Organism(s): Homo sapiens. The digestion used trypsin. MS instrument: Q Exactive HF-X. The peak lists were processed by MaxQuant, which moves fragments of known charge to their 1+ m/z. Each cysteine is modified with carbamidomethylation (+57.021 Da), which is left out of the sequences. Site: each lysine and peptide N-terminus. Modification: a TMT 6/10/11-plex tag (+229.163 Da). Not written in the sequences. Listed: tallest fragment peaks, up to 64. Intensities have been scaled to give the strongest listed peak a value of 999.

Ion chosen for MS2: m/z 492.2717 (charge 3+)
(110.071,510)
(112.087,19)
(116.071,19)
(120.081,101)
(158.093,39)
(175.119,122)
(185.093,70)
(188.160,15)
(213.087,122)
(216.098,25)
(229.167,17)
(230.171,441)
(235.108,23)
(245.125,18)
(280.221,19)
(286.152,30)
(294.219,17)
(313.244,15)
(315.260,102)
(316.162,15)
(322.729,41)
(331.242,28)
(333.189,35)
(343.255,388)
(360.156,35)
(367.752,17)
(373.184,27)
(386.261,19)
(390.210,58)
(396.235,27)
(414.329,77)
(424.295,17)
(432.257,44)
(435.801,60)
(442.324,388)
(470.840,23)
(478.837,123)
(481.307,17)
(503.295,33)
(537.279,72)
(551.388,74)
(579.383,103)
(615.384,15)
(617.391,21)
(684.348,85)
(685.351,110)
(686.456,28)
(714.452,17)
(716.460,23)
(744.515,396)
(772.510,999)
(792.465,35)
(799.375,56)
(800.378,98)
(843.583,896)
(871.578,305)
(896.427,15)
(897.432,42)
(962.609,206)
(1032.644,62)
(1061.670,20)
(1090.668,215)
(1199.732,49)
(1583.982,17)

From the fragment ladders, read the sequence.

With a charge of 3+, the precursor at m/z 492.2717 amounts to 1473.793 Da as a neutral molecule.

With water plus a proton (19.018) as the starting point, the y ladder from the C-terminus reads:
y1 175.119: +156.101 = R
y3 390.210: +215.091 = a gap, perhaps N + T, or Q + S
y4 537.279: +147.069 = F
y5 684.348: +147.069 = F
y6 799.375: +115.027 = D
y7 896.427: +97.052 = P
End of the y ladder to MH+: 578.37 = a gap, not read here

Reading the b ions from the N-terminus, with a proton (1.007) as the start:
b1 343.255: +342.248 = L/I with the terminal +229.16
b2 442.324: +99.069 = V
b3 579.383: +137.059 = H

Result: LVHPDFF[215.091 Da]R, incomplete where a mass is shown. Read L as L or I.

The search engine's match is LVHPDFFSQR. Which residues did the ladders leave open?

215.091 Da is SQ, whose residues add up to 215.091.
Its calculated mass is 1473.793 Da, and the precursor gives 1473.793.

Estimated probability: 0.99
Fragment matches: 110.071 H immonium; 112.087 R-NH3 immonium; 120.081 F immonium; 158.093 y1-NH3; 175.119 y1; 230.171 whole tag; 286.152 y2-NH3; 315.260 a1; 343.255 b1; 360.156 int PDF; 373.184 y3-NH3; 390.210 y3; 396.235 b5++; 414.329 a2; 442.324 b2; 537.279 y4; 551.388 a3; 579.383 b3; 684.348 y5; 799.375 y6; 896.427 y7